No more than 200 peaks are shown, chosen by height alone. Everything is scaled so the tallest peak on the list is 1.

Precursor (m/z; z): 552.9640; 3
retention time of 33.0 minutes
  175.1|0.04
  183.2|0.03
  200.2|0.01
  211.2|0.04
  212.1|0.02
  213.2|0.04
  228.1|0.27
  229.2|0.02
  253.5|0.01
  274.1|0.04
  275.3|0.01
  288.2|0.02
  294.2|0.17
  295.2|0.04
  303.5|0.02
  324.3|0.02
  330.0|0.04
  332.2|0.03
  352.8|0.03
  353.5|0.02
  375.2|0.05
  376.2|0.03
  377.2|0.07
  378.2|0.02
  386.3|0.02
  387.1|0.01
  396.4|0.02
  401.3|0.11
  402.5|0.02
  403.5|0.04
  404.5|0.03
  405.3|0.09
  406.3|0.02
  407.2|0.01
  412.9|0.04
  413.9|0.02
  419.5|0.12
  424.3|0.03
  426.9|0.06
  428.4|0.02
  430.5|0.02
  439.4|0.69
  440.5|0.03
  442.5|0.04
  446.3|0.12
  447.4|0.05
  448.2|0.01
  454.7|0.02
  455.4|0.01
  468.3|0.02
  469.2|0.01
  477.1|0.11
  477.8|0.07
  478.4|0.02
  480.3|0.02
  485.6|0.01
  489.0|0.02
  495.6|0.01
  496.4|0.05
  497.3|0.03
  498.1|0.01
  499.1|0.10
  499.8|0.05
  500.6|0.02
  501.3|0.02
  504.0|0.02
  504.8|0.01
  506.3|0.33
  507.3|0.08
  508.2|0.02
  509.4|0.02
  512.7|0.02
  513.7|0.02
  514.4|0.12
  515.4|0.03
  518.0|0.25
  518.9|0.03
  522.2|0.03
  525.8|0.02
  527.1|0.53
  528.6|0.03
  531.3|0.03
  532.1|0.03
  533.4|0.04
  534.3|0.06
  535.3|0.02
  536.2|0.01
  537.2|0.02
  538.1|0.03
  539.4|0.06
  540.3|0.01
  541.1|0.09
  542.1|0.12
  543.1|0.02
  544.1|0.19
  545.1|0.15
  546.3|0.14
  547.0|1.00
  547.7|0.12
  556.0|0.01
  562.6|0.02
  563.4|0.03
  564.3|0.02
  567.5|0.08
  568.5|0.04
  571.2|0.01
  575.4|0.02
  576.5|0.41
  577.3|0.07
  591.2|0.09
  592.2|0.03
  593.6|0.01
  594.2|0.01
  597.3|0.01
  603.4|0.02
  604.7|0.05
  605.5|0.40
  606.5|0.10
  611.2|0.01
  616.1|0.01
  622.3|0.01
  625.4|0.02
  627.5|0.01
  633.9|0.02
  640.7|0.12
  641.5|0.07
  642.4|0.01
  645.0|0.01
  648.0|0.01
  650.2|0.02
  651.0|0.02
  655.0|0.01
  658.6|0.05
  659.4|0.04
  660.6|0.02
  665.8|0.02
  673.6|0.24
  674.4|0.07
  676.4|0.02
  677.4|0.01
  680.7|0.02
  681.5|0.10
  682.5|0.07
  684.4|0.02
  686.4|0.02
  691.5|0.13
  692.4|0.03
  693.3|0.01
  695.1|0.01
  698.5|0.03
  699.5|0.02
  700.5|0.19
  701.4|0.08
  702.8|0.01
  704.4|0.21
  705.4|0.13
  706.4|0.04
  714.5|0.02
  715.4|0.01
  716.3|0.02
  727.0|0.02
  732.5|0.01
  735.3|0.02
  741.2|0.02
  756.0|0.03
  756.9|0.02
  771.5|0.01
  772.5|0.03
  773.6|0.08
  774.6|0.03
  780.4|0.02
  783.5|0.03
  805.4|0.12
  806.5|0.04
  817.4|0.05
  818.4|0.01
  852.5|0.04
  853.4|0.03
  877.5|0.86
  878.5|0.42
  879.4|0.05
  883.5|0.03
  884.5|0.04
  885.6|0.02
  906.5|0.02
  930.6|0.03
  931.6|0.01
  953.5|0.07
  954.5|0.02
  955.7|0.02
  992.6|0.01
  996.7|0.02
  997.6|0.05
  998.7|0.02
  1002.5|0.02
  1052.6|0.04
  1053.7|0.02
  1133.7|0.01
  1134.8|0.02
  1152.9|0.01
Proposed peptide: KVWQYFTVVPDFK
Assignment confidence: 0.98
Formula: C83H117N17O19
Theoretical neutral mass: 1655.8712 Da
Intensity explained: 36%
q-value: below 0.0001
Precursor neutral mass: 1655.870 Da
Residues whose order the peaks leave open: K1-V2, W3-F6, P10-D11, F12-K13
Explained peaks: 211.2 (b2-NH3); 228.1 (b2); 294.2 (y2); 477.1 (b7^2 or y8^2); 506.3 (y4); 507.3 (y4 isotope); 518.0 (b8-H2O^2); 527.1 (b8^2); 547.0 (precursor-H2O^3); 567.5 (b9-H2O^2); 576.5 (b9^2); 605.5 (y5); 606.5 (y5 isotope); 673.6 (b11-H2O^2); 704.4 (y6); 805.4 (y7); 806.5 (y7 isotope); 852.5 (b6); 853.4 (b6 isotope); 953.5 (b7); 954.5 (b7 isotope); 1052.6 (b8); 1053.7 (b8 isotope)

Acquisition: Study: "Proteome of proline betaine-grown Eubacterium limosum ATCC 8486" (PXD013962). Sampled organism(s): Eubacterium limosum. Sample conditions: strain: ATCC 8486; material: cells; medium: defined medium with 50 mM proline betaine; treatment: growth substrate proline betaine. Cleaved with trypsin. Acquisition was done on Orbitrap Fusion. MS2 resolution: low (0.5 m/z tolerance).